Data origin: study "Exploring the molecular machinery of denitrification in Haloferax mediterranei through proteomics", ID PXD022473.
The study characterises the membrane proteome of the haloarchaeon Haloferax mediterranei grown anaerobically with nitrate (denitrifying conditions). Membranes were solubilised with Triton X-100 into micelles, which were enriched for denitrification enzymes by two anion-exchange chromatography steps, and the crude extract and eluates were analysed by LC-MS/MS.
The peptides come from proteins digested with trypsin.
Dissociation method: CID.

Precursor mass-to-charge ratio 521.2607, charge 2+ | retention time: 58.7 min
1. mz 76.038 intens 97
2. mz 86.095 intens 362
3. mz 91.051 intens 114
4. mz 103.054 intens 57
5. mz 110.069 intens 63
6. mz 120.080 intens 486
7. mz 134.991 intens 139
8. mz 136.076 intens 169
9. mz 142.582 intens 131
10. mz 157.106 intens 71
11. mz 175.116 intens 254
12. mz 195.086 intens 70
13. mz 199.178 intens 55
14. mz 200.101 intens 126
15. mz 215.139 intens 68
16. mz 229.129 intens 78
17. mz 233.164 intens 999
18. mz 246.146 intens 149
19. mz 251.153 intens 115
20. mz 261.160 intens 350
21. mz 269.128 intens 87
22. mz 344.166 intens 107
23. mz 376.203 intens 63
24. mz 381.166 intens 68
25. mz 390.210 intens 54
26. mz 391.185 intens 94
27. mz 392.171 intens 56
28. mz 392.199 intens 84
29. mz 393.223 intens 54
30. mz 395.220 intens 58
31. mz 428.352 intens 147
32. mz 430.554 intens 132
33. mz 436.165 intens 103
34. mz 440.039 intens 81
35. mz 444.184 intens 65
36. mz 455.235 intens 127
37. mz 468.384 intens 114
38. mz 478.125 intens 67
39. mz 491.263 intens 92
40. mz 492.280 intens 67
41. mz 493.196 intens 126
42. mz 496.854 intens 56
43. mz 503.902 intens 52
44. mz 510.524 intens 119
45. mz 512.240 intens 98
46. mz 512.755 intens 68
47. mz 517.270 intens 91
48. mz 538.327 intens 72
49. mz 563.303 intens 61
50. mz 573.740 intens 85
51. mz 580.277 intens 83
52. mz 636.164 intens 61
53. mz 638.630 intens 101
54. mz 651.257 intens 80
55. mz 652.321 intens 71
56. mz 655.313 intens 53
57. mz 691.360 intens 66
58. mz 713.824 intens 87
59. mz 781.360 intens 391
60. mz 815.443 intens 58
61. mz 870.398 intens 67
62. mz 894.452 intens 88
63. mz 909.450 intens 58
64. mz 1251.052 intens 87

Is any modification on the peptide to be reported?
None to report.

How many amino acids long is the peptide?
Peptide length = 7 residues.

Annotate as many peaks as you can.
175.116,y1
652.321,y4
781.360,y5
391.185,y5++
894.452,y6
261.160,b2
390.210,b3
233.164,a2
512.755,parent-NH3++
86.095,imm L/I
120.080,imm F
136.076,imm Y

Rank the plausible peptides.
FIEWQYR
P(correct): 85%

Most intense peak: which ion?
m/z 233.164 is due to a2, that is, the first 2 residues (FI), charge 1+, minus CO.